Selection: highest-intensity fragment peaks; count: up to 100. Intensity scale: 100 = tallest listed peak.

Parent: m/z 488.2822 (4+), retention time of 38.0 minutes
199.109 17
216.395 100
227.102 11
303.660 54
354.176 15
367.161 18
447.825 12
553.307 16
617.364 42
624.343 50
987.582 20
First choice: KAAPQGAIPEGTVIGDGKLK (toss-up)
Precursor neutral mass: 1949.100 Da
Explained peaks: 354.176: internal APQG, 553.307: b6, 617.364: y6, 624.343: b7, 987.582: y10

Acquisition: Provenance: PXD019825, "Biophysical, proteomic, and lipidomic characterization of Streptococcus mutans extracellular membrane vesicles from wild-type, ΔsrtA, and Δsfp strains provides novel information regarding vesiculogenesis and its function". In terms of species, the sample is from Streptococcus mutans serotype C. Proteolysis: trypsin. The spectra were recorded on Q Exactive HF.